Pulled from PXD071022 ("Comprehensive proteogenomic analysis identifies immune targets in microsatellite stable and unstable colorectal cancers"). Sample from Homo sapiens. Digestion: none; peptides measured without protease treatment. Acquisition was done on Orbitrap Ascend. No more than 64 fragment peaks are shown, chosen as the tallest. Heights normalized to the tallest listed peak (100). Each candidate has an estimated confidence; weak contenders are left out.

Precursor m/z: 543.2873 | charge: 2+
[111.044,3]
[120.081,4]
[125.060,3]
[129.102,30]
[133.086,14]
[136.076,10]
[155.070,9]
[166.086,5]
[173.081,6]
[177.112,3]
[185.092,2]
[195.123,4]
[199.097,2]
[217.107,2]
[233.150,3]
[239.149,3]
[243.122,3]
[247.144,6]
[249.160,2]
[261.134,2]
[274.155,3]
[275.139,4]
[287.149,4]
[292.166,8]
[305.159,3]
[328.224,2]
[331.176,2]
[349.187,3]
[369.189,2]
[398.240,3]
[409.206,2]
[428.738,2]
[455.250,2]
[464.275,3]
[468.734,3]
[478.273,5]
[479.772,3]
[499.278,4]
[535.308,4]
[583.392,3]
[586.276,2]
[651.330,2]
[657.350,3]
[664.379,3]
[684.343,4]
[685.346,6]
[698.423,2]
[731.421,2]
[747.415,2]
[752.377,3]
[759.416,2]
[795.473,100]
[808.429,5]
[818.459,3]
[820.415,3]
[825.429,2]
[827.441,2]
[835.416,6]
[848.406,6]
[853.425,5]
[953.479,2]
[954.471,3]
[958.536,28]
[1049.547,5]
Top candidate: RYVMTTTTL, 0.90
PTMs: none
Molecular formula: C47H80N12O15S
Calculated monoisotopic mass: 1084.5587 Da
Error: +1.3 ppm
Explained intensity: 10%
Bond coverage: 4 of 8
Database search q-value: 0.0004
Protein match: Eukaryotic translation initiation factor 2 subunit 1 (EIF2S1, P05198)
Location: 234-242
Taxon: Homo sapiens
Observed mass: 1084.560 Da
Assignments: 136.076 imm. Y, 233.150 y2, 468.734 b8-H2O^2, 651.330 b5, 752.377 b6, 825.429 a7, 835.416 b7-H2O, 853.425 b7, 954.471 b8